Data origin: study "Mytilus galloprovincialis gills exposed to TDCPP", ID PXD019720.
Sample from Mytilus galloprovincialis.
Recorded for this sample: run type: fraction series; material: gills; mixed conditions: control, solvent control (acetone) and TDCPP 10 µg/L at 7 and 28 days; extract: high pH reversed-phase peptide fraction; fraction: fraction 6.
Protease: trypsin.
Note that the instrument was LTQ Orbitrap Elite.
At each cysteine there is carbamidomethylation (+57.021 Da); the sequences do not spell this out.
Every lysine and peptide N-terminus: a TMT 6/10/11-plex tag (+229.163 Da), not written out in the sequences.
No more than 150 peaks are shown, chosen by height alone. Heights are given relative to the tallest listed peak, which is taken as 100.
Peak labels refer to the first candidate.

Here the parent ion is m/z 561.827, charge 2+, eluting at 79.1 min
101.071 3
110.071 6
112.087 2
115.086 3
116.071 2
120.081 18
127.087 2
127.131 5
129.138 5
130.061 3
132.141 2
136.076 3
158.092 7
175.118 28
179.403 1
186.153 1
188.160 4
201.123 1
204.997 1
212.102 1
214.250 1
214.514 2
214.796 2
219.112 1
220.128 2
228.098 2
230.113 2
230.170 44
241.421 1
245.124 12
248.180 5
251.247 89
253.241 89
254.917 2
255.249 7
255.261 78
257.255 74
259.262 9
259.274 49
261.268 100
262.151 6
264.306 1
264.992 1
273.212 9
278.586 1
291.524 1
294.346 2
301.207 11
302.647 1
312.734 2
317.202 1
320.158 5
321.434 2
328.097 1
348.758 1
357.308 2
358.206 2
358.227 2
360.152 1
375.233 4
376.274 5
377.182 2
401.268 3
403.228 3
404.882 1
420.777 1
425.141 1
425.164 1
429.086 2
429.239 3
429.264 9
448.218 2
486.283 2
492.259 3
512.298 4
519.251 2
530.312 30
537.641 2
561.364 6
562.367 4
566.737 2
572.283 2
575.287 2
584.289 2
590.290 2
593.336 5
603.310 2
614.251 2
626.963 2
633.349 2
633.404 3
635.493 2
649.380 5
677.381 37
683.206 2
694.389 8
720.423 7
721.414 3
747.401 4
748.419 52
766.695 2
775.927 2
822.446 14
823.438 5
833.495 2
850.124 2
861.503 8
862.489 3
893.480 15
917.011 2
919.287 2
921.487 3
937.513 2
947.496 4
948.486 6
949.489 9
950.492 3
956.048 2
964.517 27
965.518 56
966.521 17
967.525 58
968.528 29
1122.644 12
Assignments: 175.118 y1 +R, 262.151 y2 +S, 375.233 y3 +I, 593.336 y5 +FA, 694.389 y6 +T, 822.446 y7 +Q, 301.207 b1 +A, 429.264 b2 +Q, 530.312 b3 +T, 677.381 b4 +F, 748.419 b5 +A, 861.503 b6 +I, 158.092 y1-NH3, 245.124 y2-NH3, 358.206 y3-NH3, 512.298 b3-H2O, 273.212 a1, 401.268 a2, 720.423 a5, 1122.644 p, 320.158 int(TFA), 377.182 int(QTF), 448.218 int(QTFA), 101.071 Imm-Q, 112.087 Imm-R-NH3, 120.081 Imm-F, 230.170 whole tag, 127.131 reporter, 129.138 reporter
Plausible peptides:
* AQTFAISR | 99%
Modifications: only the fixed ones
Theoretical neutral mass: 1121.6396 Da
Protein: Uncharacterized protein (MGAL_10B084217, A0A8B6D4R3)
Residues: 20-27